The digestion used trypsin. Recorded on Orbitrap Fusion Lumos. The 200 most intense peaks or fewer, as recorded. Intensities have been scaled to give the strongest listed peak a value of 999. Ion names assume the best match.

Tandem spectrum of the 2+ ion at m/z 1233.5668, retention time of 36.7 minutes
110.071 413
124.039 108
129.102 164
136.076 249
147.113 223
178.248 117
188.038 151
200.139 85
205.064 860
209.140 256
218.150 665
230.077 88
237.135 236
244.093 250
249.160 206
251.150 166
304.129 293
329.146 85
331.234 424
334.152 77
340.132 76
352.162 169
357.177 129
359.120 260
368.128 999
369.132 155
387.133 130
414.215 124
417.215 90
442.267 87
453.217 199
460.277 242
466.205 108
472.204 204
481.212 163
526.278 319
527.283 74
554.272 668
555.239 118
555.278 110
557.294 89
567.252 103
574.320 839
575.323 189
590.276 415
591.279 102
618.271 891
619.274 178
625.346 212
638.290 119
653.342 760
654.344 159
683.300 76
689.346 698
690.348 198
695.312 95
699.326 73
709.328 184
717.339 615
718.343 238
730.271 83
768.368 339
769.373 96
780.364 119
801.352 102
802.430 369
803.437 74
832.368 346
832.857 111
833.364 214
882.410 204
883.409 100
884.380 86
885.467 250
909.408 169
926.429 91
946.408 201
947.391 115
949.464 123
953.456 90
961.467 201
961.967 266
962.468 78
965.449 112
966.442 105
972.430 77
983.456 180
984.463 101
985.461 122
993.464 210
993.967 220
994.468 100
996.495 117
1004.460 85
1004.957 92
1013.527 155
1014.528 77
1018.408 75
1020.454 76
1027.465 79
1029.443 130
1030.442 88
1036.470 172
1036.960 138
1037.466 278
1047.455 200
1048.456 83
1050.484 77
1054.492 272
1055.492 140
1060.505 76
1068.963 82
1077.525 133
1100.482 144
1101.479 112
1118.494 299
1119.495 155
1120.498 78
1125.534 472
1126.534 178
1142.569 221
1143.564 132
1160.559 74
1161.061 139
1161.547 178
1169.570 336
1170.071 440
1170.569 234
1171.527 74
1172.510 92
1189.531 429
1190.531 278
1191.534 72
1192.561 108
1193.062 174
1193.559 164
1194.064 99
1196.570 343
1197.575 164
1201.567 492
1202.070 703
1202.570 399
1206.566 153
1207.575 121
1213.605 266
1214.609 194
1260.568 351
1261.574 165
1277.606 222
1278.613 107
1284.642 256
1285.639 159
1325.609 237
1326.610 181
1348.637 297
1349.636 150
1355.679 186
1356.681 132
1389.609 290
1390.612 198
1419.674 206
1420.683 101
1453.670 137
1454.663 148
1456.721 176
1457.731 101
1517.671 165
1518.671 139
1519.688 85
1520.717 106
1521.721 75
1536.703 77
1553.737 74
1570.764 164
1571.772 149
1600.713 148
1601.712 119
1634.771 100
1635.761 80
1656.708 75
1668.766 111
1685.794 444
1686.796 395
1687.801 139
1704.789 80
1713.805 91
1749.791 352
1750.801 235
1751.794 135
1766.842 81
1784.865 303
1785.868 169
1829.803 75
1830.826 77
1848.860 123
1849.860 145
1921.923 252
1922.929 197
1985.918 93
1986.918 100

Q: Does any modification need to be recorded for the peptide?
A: Yes, the peptide bears oxidation on M2 and oxidation on M15.

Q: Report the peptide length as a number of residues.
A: Length: 22 residues.

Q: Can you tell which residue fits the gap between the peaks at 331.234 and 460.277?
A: Between the peaks lies a gap of 129.043, matching glutamate (E), for which the residue mass is 129.043.

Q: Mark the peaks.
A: 147.113 -> y1 +K | 218.150 -> y2 +A | 331.234 -> y3 +I | 460.277 -> y4 +E | 574.320 -> y5 +N | 689.346 -> y6 +D | 802.430 -> y7 +L | 949.464 -> y8 +M[+15.9949] | 1077.525 -> y9 +Q | 1206.566 -> y10 +E | 1277.606 -> y11 +A | 1348.637 -> y12 +A | 1419.674 -> y13 +A | 1520.717 -> y14 +T | 1634.771 -> y15 +N | 1749.791 -> y16 +D | 1848.860 -> y17 +V | 1985.918 -> y18 +H | 993.464 -> y18 2+ | 205.064 -> b2 +GM[+15.9949] | 368.128 -> b3 +Y | 481.212 -> b4 +I | 618.271 -> b5 +H | 717.339 -> b6 +V | 832.368 -> b7 +D | 946.408 -> b8 +N | 1047.455 -> b9 +T | 1118.494 -> b10 +A | 1189.531 -> b11 +A | 1260.568 -> b12 +A | 1389.609 -> b13 +E | 695.312 -> b13 2+ | 1517.671 -> b14 +Q | 832.857 -> b15 2+ +M[+15.9949] | 129.102 -> y1-H2O | 200.139 -> y2-H2O | 442.267 -> y4-H2O | 557.294 -> y5-NH3 | 885.467 -> y8-CH4SO | 1013.527 -> y9-CH4SO | 1060.505 -> y9-NH3 | 1142.569 -> y10-CH4SO | 1213.605 -> y11-CH4SO | 1284.642 -> y12-CH4SO | 1355.679 -> y13-CH4SO | 1456.721 -> y14-CH4SO | 1570.764 -> y15-CH4SO | 1685.794 -> y16-CH4SO | 1784.865 -> y17-CH4SO | 1921.923 -> y18-CH4SO | 961.467 -> y18-CH4SO 2+ | 304.129 -> b3-CH4SO | 417.215 -> b4-CH4SO | 554.272 -> b5-CH4SO | 653.342 -> b6-CH4SO | 699.326 -> b6-H2O | 768.368 -> b7-CH4SO | 882.410 -> b8-CH4SO | 983.456 -> b9-CH4SO | 1029.443 -> b9-H2O | 1054.492 -> b10-CH4SO | 1100.482 -> b10-H2O | 1125.534 -> b11-CH4SO | 1171.527 -> b11-H2O | 1172.510 -> b11-NH3 | 1196.570 -> b12-CH4SO | 1325.609 -> b13-CH4SO | 1453.670 -> b14-CH4SO | 1600.713 -> b15-CH4SO | 340.132 -> a3 | 453.217 -> a4 | 590.276 -> a5 | 1201.567 -> precursor-CH4SO 2+ | 209.140 -> int(HV-CO) | 230.077 -> int(DN) | 237.135 -> int(HV) | 244.093 -> int(NE) | 251.150 -> int(IH) | 329.146 -> int(VDN) | 352.162 -> int(HVD) | 357.177 -> int(NEI) | 359.120 -> int(DNE) | 414.215 -> int(YIH) | 466.205 -> int(HVDN) | 472.204 -> int(LDNE) | 110.071 -> immonium H | 136.076 -> immonium Y | 369.132 -> b3 isotope | 555.278 -> b5-CH4SO isotope | 575.323 -> y5 isotope | 591.279 -> a5 isotope | 619.274 -> b5 isotope | 654.344 -> b6-CH4SO isotope | 690.348 -> y6 isotope | 718.343 -> b6 isotope | 769.373 -> b7-CH4SO isotope | 803.437 -> y7 isotope | 833.364 -> b15 2+ isotope | 883.409 -> b8-CH4SO isotope | 961.967 -> y18-CH4SO 2+ isotope | 962.468 -> y18-CH4SO 2+ 2nd isotope | 984.463 -> b9-CH4SO isotope | 985.461 -> b9-CH4SO 2nd isotope | 993.967 -> y18 2+ isotope | 994.468 -> y18 2+ 2nd isotope | 1014.528 -> y9-CH4SO isotope | 1030.442 -> b9-H2O isotope | 1048.456 -> b9 isotope | 1055.492 -> b10-CH4SO isotope | 1101.479 -> b10-H2O isotope | 1119.495 -> b10 isotope | 1120.498 -> b10 2nd isotope | 1126.534 -> b11-CH4SO isotope | 1143.564 -> y10-CH4SO isotope | 1190.531 -> b11 isotope | 1191.534 -> b11 2nd isotope | 1197.575 -> b12-CH4SO isotope | 1202.070 -> precursor-CH4SO 2+ isotope | 1202.570 -> precursor-CH4SO 2+ 2nd isotope | 1207.575 -> y10 isotope | 1214.609 -> y11-CH4SO isotope | 1261.574 -> b12 isotope | 1278.613 -> y11 isotope | 1285.639 -> y12-CH4SO isotope | 1326.610 -> b13-CH4SO isotope | 1349.636 -> y12 isotope | 1356.681 -> y13-CH4SO isotope | 1390.612 -> b13 isotope | 1420.683 -> y13 isotope | 1454.663 -> b14-CH4SO isotope | 1457.731 -> y14-CH4SO isotope | 1518.671 -> b14 isotope | 1521.721 -> y14 isotope | 1571.772 -> y15-CH4SO isotope | 1601.712 -> b15-CH4SO isotope | 1635.761 -> y15 isotope | 1686.796 -> y16-CH4SO isotope | 1687.801 -> y16-CH4SO 2nd isotope | 1750.801 -> y16 isotope | 1751.794 -> y16 2nd isotope | 1785.868 -> y17-CH4SO isotope | 1849.860 -> y17 isotope | 1922.929 -> y18-CH4SO isotope | 1986.918 -> y18 isotope

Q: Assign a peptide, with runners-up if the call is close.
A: GM[+15.9949]YIHVDNTAAAEQM[+15.9949]LDNEIAK, probability 99%

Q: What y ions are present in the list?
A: y1, y2, y3, y4, y5, y6, y7, y8, y9, y10, y11, y12, y13, y14, y15, y16, y17 and y18.

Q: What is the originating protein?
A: Uncharacterized protein (CTM46_09820, A0A2D3LMK8), residues 267 to 288 (shared; other genes: 7).

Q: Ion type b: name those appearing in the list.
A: b2, b3, b4, b5, b6, b7, b8, b9, b10, b11, b12, b13, b14 and b15.

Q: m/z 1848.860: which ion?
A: What appears at m/z 1848.860 is y17, namely the last 17 residues (VDNTAAAEQMLDNEIAK), charge 1+.